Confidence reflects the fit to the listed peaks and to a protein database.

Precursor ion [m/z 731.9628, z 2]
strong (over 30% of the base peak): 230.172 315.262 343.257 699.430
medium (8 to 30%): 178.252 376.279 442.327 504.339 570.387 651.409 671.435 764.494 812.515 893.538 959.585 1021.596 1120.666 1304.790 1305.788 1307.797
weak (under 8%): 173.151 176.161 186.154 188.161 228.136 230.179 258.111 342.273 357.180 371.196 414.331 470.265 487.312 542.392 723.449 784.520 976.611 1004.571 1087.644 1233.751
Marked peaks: 228.136 [internal VQ] | 230.172 [whole tag] | 258.111 [internal QE] | 315.262 [a1] | 343.257 [b1] | 357.180 [internal VQE] | 371.196 [internal QEI] | 376.279 [y1] | 414.331 [a2] | 442.327 [b2] | 470.265 [internal VQEI] | 487.312 [y2-17] | 504.339 [y2] | 542.392 [a3] | 570.387 [b3] | 651.409 [y3] | 671.435 [a4] | 699.430 [b4] | 723.449 [prec-17^2] | 764.494 [y4] | 784.520 [a5] | 812.515 [b5] | 893.538 [y5] | 959.585 [b6] | 1004.571 [y6-17] | 1021.596 [y6] | 1087.644 [b7] | 1120.666 [y7]
Top candidate: (tmt)-LVQEIFQK(tmt)
Assignment confidence: tentative
Also possible: (tmt)-IVQEIFQK(tmt), tentative

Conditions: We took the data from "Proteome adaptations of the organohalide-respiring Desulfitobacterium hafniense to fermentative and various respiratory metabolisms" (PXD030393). The sample originates from Desulfitobacterium hafniense DCB-2. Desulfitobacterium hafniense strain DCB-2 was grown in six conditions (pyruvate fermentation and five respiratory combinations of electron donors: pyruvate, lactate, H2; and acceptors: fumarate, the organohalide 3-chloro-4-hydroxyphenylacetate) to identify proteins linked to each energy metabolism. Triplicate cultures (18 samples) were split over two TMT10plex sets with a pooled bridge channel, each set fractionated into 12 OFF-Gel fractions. Experimental condition: strain: DCB-2; material: cells; extract: OFF-Gel peptide fraction; fraction: 06. The protease used was trypsin. The measurements used Orbitrap Fusion Lumos as the mass spectrometer and HCD for fragmentation.